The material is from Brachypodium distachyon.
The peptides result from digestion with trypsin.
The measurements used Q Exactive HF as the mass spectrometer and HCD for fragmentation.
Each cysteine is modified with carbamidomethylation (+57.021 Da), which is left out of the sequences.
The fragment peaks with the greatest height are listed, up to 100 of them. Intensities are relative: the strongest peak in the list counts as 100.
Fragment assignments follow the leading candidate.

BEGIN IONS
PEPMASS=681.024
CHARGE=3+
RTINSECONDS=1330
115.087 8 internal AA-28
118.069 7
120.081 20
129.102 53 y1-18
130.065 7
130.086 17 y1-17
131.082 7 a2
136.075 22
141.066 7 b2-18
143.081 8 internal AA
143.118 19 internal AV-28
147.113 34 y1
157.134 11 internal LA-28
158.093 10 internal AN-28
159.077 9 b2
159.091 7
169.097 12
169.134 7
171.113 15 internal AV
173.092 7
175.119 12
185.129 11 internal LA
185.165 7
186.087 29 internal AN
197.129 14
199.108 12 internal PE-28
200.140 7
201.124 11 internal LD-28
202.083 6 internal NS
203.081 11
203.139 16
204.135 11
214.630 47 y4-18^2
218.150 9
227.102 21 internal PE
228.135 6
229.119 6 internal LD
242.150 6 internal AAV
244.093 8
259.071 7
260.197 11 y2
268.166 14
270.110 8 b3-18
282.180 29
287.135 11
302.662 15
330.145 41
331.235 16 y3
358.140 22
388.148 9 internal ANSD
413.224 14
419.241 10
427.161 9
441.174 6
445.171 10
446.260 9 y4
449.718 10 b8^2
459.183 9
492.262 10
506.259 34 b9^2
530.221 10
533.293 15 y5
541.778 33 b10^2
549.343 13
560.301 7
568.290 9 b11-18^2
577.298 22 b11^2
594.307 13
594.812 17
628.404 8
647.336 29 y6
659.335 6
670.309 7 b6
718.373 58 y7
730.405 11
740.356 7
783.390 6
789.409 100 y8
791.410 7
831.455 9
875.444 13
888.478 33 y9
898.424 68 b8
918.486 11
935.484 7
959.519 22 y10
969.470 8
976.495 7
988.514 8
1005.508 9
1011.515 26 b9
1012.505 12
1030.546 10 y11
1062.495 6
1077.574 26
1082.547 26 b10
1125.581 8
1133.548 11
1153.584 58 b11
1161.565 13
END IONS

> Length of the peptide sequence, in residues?
It has 20 residues.

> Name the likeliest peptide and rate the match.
{"SAERPELDLAAVAANSDAIK": "99%"}

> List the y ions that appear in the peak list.
y1, y2, y3, y4, y5, y6, y7, y8, y9, y10 and y11.

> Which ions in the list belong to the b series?
b2, b6, b8, b9, b10 and b11.